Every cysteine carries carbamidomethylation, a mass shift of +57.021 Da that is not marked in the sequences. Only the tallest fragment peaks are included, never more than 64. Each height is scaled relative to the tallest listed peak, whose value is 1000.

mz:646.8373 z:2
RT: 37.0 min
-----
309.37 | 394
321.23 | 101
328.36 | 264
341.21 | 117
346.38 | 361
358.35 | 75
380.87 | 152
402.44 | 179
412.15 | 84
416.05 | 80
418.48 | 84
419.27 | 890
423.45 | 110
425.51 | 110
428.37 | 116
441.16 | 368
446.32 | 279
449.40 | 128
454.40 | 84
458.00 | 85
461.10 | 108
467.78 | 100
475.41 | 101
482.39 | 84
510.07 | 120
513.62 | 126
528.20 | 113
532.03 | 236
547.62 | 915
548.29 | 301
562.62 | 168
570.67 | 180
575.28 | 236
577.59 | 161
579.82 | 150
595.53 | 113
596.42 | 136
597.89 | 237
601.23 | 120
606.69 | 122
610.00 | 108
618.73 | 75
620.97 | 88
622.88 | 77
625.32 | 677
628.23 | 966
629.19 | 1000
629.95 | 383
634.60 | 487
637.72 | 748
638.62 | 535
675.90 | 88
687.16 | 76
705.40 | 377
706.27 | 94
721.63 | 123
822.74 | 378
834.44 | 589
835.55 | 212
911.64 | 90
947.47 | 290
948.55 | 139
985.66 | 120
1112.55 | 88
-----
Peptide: TPFLEASTHQR[+6.0201]
Confidence in the match: 99%
Runners-up: none found
Modified residues: a heavy SILAC label on R11 | Theoretical neutral mass: 1291.6616 Da | Explained intensity: 35% | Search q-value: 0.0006 | Protein match: Plasminogen activator inhibitor 1 (Serpine1, P22777) | Position in protein: 200-210 | Protein's organism: Mus musculus | Observed mass: 1291.660 Da
Peak labels: 309.37 -> y2 | 446.32 -> y3 | 547.62 -> y4 | 634.60 -> y5 | 705.40 -> y6 | 834.44 -> y7 | 947.47 -> y8 | 596.42 -> y10++ | 346.38 -> b3 | 1112.55 -> b10 | 428.37 -> y3-H2O | 328.36 -> b3-H2O | 637.72 -> precursor-H2O++ | 706.27 -> y6 isotope | 835.55 -> y7 isotope | 948.55 -> y8 isotope

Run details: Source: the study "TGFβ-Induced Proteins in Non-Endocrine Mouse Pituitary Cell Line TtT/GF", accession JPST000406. Biological source: Mus musculus. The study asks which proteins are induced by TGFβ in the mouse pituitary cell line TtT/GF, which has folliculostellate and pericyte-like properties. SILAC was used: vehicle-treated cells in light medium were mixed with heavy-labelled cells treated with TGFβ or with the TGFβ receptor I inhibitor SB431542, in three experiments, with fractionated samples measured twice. Recorded for this sample: strain: TtT/GF; material: cultured cells; silac mix: vehicle (light) and TGFβ (heavy); fraction: fraction 14. The digestion used trypsin. MS instrument: LTQ Orbitrap. Fragment m/z values are accurate only to about 0.5.